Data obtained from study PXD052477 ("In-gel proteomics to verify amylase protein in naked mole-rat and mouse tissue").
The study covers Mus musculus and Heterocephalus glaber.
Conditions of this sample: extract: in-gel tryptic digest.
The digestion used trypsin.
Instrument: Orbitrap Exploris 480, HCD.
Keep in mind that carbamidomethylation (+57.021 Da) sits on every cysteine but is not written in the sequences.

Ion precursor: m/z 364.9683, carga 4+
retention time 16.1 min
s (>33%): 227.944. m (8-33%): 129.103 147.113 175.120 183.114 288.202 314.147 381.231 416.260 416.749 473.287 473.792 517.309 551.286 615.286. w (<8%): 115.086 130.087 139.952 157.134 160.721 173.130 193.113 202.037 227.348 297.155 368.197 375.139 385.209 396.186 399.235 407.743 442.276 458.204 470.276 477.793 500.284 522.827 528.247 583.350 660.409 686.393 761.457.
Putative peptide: AANGVVLATEKKQK
Certainty: almost certain, 99%
Monoisotopic mass: 1455.8409 Da | Cleavages seen: 7 of 13 | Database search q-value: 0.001 | Observed mass: 1455.844 Da | Order taken from the database: A1-G4, E10-Q13
Assignments: 147.113 [y_1] | 660.409 [y_5] | 761.457 [y_6] | 381.231 [y_6^2+] | 416.749 [y_7^2+] | 473.287 [y_8^2+] | 522.827 [y_9^2+] | 314.147 [b_4] | 129.103 [y_1-18] | 130.087 [y_1-17] | 407.743 [y_7-18^2+] | 396.186 [b_5-17] | 115.086 [a_2] | 473.792 [y_8^2+ isotope]